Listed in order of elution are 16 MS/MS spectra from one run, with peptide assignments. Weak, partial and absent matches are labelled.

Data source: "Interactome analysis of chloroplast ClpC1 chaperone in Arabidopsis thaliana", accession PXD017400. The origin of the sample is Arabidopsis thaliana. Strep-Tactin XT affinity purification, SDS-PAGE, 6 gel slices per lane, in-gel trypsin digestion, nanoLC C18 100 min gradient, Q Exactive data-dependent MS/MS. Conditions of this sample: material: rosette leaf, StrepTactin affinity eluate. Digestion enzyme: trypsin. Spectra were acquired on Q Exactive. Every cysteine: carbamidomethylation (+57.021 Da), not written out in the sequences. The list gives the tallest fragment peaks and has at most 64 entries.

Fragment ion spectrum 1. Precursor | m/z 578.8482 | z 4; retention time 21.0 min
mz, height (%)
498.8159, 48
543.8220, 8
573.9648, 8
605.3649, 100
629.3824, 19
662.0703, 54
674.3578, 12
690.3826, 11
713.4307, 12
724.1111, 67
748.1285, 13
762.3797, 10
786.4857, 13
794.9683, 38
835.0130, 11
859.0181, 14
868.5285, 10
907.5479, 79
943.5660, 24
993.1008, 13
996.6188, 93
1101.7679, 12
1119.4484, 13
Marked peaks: 786.4857: y7; 996.6188: y9 +PL; 498.8159: y9++; 713.4307: y13++; 794.9683: y14++ +Y; 859.0181: y15++ +K; 907.5479: y16++ +P; 605.3649: y16+++; 662.0703: y18+++ +VA; 724.1111: y20+++ +SV; 690.3826: PKYTSI internal
ID: AASVVAPKYTSIKPLGDRVLVK (very likely)
Modified residues: none
Explained intensity: 77%
Observed mass: 2311.364 Da

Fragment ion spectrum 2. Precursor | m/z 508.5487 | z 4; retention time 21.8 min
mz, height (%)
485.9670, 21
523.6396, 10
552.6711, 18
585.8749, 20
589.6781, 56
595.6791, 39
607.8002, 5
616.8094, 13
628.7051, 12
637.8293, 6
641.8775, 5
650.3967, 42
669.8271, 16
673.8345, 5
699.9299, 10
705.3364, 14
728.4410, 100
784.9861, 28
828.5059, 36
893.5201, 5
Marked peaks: 585.8749: y10++; 650.3967: y11++ +E; 699.9299: y12++ +V; 728.4410: y13++ +G; 485.9670: y13+++; 784.9861: y14++ +L; 595.6791: y16+++ +ES; 628.7051: y17+++ +V; 828.5059: b15++; 552.6711: b15+++; 641.8775: y11-NH3++
ID: FVESLGVEKIGKRLVNSR (very likely)
Modified residues: none
Explained intensity: 72%
Observed mass: 2030.166 Da

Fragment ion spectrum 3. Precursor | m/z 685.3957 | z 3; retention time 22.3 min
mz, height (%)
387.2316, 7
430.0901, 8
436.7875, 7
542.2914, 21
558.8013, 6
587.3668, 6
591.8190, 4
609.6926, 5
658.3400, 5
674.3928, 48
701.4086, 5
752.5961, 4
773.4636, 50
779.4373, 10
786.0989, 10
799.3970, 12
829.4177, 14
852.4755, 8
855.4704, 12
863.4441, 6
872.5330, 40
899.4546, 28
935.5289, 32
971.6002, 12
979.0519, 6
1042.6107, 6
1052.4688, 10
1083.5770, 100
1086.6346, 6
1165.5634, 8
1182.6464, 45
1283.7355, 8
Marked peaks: 587.3668: y5; 674.3928: y6 +S; 773.4636: y7 +V; 387.2316: y7++; 872.5330: y8 +V; 971.6002: y9 +V; 1086.6346: y10 +D; 935.5289: y17++; 855.4704: b8; 1083.5770: b10 +LD; 542.2914: b10++; 1182.6464: b11 +V; 591.8190: b11++
ID: AIVERASQLDVVVSNKLGR (very likely)
Modified residues: none
Explained intensity: 70%
Observed mass: 2053.165 Da

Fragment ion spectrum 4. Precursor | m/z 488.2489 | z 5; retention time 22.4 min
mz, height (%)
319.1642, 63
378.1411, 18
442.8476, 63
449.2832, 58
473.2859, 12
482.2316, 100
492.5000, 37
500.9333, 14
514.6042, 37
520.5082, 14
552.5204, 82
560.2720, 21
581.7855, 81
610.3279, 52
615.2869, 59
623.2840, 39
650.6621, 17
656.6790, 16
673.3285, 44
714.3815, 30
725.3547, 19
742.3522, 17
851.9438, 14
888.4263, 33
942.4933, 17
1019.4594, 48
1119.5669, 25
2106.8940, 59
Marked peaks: 482.2316: y4; 610.3279: y5 +K; 725.3547: y6 +D; 888.4263: y7 +Y; 1019.4594: y8 +M; 673.3285: y11++ +VQV; 742.3522: y19+++; 615.2869: y10-NH3++
ID: LVEEHGAVEKVQVMYDKYSGR (very likely)
Modified residues: none
Explained intensity: 34%
Observed mass: 2436.208 Da

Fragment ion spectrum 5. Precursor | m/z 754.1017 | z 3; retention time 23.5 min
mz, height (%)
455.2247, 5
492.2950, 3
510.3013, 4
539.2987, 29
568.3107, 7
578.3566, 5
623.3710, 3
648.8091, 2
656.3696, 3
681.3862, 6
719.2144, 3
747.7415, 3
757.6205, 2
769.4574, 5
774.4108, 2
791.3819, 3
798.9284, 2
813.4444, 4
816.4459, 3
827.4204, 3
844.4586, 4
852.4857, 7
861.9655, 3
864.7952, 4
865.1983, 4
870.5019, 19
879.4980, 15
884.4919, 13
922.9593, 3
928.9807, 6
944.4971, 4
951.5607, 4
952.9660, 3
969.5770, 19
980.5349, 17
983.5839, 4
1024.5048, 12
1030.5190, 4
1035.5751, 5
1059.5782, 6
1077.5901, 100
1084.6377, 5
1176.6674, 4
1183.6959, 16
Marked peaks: 510.3013: y4; 623.3710: y5 +I; 879.4980: y8 +GAQ; 980.5349: y9 +T; 1077.5901: y10 +P; 539.2987: y10++; 1176.6674: y11 +V; 870.5019: b8; 983.5839: b9 +I; 492.2950: b9++; 1084.6377: b10 +T; 1183.6959: b11 +V; 1059.5782: y10-H2O; 852.4857: b8-H2O; 455.2247: PTGAQ internal; 568.3107: PTGAQI internal
ID: TIGKNKIDITVPTGAQIIYSK (very likely)
Modified residues: none
Explained intensity: 64%
Observed mass: 2259.283 Da

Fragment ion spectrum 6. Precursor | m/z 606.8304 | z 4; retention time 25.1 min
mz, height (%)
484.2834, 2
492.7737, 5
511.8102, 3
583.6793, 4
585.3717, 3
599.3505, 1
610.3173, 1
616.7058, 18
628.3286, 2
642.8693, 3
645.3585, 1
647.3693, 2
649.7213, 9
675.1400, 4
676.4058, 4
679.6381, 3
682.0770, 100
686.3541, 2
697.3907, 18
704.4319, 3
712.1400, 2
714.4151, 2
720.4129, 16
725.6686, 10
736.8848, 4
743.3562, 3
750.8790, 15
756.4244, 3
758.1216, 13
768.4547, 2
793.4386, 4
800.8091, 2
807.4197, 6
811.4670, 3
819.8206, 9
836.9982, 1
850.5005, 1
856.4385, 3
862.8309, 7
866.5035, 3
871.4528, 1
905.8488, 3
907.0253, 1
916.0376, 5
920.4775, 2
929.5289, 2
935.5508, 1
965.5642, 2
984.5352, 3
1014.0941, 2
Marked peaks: 585.3717: y5; 714.4151: y6 +E; 811.4670: y7 +P; 599.3505: b5; 686.3541: b11++; 750.8790: b12++ +E; 807.4197: b13++ +I; 920.4775: b15++ +PE; 697.3907: y6-NH3
ID: IRITDSSQQRWEIPETVIPR (very likely)
Modified residues: none
Explained intensity: 16%
Observed mass: 2423.292 Da

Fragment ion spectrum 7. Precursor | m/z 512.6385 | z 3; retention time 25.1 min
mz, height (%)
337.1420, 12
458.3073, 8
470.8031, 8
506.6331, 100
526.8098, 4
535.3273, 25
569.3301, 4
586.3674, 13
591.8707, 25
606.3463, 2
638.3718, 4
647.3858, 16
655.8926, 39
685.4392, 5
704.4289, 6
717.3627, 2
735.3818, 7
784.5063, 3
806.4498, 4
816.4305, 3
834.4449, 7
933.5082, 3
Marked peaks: 458.3073: y4; 586.3674: y5 +Q; 685.4392: y6 +V; 784.5063: y7 +V; 470.8031: y8++ +R; 535.3273: y9++ +E; 591.8707: y10++ +I; 655.8926: y11++ +Q; 704.4289: y12++ +P; 569.3301: y5-NH3; 526.8098: y9-NH3++; 647.3858: y11-NH3++; 735.3818: b6-NH3; 834.4449: b7-NH3; 933.5082: b8-NH3; 506.6331: prec-H2O+++
ID: QPQIERVVQILGR (near certain)
Modified residues: none
Explained intensity: 91%
Observed mass: 1534.894 Da

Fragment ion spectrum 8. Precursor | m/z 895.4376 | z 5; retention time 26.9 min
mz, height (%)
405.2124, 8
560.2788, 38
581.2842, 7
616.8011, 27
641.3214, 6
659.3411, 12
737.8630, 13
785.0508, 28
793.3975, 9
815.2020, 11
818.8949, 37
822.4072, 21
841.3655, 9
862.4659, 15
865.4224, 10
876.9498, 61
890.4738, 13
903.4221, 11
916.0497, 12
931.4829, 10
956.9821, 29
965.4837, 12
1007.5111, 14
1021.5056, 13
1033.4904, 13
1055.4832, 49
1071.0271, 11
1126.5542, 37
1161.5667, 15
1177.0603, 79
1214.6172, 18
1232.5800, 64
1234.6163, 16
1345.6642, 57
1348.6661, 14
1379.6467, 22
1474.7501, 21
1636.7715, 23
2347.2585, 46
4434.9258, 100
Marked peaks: 405.2124: y11+++; 876.9498: y16++; 956.9821: y17++ +C; 1071.0271: y19++ +EV; 1177.0603: y21++ +PD; 785.0508: y21+++; 1033.4904: b9; 1161.5667: b10 +Q; 581.2842: b10++; 1232.5800: b11 +A; 616.8011: b11++; 1345.6642: b12 +L; 1636.7715: b14 +QY; 818.8949: b14++
ID: SVDETMRTLQALQYIQENPDEVCPAGWKPGEKSMKPDPK (very likely)
Modified residues: only the fixed ones
Explained intensity: 45%
Observed mass: 4472.152 Da

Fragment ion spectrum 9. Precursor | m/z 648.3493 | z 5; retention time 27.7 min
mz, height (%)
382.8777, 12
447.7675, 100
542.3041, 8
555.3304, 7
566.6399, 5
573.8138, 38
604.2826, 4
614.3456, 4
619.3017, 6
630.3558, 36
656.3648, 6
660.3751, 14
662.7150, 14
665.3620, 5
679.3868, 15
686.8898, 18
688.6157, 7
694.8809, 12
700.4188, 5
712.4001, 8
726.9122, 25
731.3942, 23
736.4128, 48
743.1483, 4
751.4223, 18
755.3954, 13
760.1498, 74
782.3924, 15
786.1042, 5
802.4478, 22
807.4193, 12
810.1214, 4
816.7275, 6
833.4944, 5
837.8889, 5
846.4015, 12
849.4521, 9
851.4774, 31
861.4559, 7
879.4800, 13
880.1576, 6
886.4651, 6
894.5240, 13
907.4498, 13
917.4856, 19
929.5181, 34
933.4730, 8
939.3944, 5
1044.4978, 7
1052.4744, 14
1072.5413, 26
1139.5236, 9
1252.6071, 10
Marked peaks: 894.5240: y9; 447.7675: y9++; 573.8138: y11++ +HD; 382.8777: y11+++; 630.3558: y12++ +I; 686.8898: y13++ +I; 751.4223: y14++ +E; 851.4774: y16++ +VT; 929.5181: y18++ +GV; 662.7150: y19+++ +K; 700.4188: y20+++ +L; 1139.5236: b10; 1252.6071: b11 +L; 933.4730: b17++
ID: SLDFGERNGYLKGVVTEIIHDPGRGAPLAR (very likely)
Modified residues: none
Explained intensity: 41%
Observed mass: 3236.710 Da

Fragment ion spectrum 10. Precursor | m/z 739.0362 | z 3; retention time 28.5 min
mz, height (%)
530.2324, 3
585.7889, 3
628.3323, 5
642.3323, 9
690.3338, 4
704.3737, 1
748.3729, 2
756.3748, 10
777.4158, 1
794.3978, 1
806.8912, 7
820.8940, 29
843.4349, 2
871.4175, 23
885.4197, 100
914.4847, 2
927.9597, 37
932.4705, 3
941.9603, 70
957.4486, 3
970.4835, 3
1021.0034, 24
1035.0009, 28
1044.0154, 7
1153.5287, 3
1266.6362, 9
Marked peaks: 704.3737: y5; 932.4705: y7 +PM; 843.4349: y14++; 530.2324: b4; 957.4486: b8; 585.7889: b10++ +RG; 642.3323: b11++ +I; 756.3748: b13++ +PM; 820.8940: b14++ +E; 885.4197: b15++ +E; 941.9603: b16++ +L; 1035.0009: b17++ +W; 970.4835: y16-NH3++; 1044.0154: y17-NH3++; 1153.5287: b10-NH3; 1266.6362: b11-NH3
ID: (pyro)-QFRDVAQERGIPMEELWK (near certain)
Modified residues: cyclisation to pyroglutamate on the N-terminus
Explained intensity: 73%
Observed mass: 2214.087 Da

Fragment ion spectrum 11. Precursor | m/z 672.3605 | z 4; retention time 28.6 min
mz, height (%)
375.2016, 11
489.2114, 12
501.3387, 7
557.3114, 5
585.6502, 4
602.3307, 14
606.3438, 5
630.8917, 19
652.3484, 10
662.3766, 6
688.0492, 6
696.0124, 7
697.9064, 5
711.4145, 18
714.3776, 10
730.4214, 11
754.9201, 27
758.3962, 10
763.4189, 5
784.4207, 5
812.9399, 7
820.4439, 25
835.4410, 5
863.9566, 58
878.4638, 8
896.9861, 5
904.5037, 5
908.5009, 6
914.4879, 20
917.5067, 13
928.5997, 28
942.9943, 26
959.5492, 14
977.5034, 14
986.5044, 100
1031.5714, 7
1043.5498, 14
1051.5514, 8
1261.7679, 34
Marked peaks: 928.5997: y9; 1261.7679: y12 +PHV; 711.4145: y13++ +C; 754.9201: y14++ +S; 820.4439: y15++ +M; 863.9566: y16++ +S; 914.4879: y17++ +T; 942.9943: y18++ +G; 986.5044: y19++ +S; 375.2016: b3 +VQF; 602.3307: b5 +NI; 977.5034: y19-H2O++; 784.4207: b7-H2O
ID: VQFNIISGTSMSCPHVSGLAALLRK (very likely)
Modified residues: only the fixed ones
Explained intensity: 64%
Observed mass: 2685.413 Da

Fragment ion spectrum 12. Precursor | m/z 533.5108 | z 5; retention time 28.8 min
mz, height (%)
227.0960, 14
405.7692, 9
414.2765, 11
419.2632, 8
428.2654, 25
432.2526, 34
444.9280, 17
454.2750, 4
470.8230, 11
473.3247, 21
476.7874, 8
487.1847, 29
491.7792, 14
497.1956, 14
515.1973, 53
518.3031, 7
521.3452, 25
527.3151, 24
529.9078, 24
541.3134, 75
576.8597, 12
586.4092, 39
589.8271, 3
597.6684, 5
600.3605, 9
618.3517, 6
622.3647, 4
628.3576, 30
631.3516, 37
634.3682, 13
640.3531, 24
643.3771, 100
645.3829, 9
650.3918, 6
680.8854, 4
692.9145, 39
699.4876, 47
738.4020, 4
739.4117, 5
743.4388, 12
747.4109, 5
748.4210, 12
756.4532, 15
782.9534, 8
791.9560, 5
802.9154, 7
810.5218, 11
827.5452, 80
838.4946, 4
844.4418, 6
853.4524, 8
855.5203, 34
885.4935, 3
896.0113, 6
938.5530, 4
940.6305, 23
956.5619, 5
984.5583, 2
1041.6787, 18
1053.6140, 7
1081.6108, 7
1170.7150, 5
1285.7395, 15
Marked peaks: 473.3247: y4; 586.4092: y5 +L; 699.4876: y6 +I; 827.5452: y7 +Q; 414.2765: y7++; 940.6305: y8 +I; 470.8230: y8++; 1041.6787: y9 +T; 521.3452: y9++; 1170.7150: y10 +E; 1285.7395: y11 +D; 643.3771: y11++; 692.9145: y12++ +V; 743.4388: y13++ +T; 791.9560: y14++ +P; 628.3576: b5; 756.4532: b6 +K; 855.5203: b7 +V; 428.2654: b7++; 476.7874: b8++ +P; 1081.6108: b9 +E; 541.3134: b9++; 589.8271: b10++ +P; 640.3531: b11++ +T; 747.4109: b13++ +VD; 810.5218: y7-NH3; 405.7692: y7-NH3++; 576.8597: y10-H2O++; 634.3682: y11-H2O++; 782.9534: y14-H2O++; 896.0113: y16-H2O++; 739.4117: b6-NH3; 838.4946: b7-NH3; 419.2632: b7-H2O++; 631.3516: b11-H2O++; 680.8854: b12-H2O++; 738.4020: b13-H2O++; 802.9154: b14-H2O++; 853.4524: b15-H2O++; 600.3605: a5; 1053.6140: a9; 529.9078: prec-H2O^5; 650.3918: PVKVPE internal
ID: RFQPVKVPEPTVDETIQILKGLR (near certain)
Modified residues: none
Explained intensity: 77%
Observed mass: 2662.518 Da

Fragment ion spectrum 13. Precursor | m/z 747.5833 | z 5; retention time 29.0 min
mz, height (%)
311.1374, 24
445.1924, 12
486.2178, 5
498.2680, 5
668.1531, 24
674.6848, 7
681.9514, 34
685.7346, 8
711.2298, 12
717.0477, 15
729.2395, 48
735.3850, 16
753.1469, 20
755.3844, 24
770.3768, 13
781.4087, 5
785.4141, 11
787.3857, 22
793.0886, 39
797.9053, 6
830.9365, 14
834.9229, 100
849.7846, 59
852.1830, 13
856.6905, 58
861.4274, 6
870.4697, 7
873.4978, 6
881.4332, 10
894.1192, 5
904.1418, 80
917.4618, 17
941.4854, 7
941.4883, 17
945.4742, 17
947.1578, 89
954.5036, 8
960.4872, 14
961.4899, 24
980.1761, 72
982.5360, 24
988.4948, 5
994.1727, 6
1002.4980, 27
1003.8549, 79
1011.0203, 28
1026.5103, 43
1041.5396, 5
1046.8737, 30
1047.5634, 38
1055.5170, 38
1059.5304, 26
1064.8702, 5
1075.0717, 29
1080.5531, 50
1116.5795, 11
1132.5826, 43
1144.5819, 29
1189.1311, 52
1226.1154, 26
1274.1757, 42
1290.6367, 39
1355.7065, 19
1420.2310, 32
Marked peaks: 961.4899: y17++; 1011.0203: y18++ +V; 1075.0717: y19++ +K; 717.0477: y19+++; 1132.5826: y20++ +D; 755.3844: y20+++; 1189.1311: y21++ +I; 793.0886: y21+++; 1274.1757: y23++ +GI; 849.7846: y23+++; 1355.7065: y24++ +Y; 904.1418: y24+++; 1420.2310: y25++ +E; 947.1578: y25+++; 980.1761: y26+++ +V; 1003.8549: y27+++ +A; 1046.8737: y28+++ +E; 1080.5531: y29+++ +T; 311.1374: b2 +YF; 1002.4980: y18-NH3++
ID: YFSPTEAVEYGIIDKVVYNERGSQDRGVVSDLK (very likely)
Modified residues: none
Explained intensity: 50%
Observed mass: 3732.880 Da

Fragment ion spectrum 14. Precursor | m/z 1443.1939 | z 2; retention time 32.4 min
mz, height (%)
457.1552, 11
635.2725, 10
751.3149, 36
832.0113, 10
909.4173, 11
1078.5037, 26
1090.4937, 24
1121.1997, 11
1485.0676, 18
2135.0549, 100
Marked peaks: 751.3149: y6; 1090.4937: y9 +PEI; 635.2725: b5; 1078.5037: b9; 2135.0549: b18; 457.1552: PDDE internal
ID: VNYEEISKDPMKFLTPEIPDDEIY (toss-up)
Observed mass: 2884.373 Da

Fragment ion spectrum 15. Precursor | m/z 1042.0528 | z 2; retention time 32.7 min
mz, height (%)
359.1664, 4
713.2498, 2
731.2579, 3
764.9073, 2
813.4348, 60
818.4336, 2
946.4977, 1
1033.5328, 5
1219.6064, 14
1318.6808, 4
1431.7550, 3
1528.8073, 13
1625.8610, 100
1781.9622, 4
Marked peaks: 818.4336: y8; 946.4977: y9 +Q; 1033.5328: y10 +S; 1219.6064: y11 +W; 1318.6808: y12 +V; 1431.7550: y13 +L; 1528.8073: y14 +P; 764.9073: y14++; 1625.8610: y15 +P; 813.4348: y15++; 1781.9622: y17 +GV
ID: AMVGVPPLVWSQTLEAAASR (very likely)
Modified residues: none
Explained intensity: 96%
Observed mass: 2082.091 Da

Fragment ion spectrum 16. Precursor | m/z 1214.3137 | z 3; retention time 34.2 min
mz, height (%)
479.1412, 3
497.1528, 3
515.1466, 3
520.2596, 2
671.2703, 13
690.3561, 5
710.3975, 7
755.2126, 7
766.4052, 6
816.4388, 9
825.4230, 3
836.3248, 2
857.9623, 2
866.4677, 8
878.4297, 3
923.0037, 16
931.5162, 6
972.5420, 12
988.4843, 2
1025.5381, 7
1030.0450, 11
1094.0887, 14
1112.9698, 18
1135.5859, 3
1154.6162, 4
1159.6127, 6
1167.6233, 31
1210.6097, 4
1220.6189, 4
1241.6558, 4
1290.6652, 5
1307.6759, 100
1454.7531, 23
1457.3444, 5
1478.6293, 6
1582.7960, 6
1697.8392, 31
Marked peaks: 710.3975: y6; 825.4230: y7 +D; 1025.5381: y9 +SI; 1210.6097: y11 +GQ; 1307.6759: y12 +P; 1454.7531: y13 +F; 1582.7960: y14 +Q; 1697.8392: y15 +D; 690.3561: b6; 766.4052: b13++; 866.4677: b15++ +VT; 923.0037: b16++ +L; 972.5420: b17++ +V; 1030.0450: b18++ +D; 1094.0887: b19++ +Q; 1167.6233: b20++ +F; 1135.5859: y10-H2O; 1290.6652: y12-NH3; 857.9623: b15-NH3++
ID: GIFRTDKIKDEDIVTLVDQFPGQSIDFFGALR (very likely)
Modified residues: none
Explained intensity: 75%
Observed mass: 3639.919 Da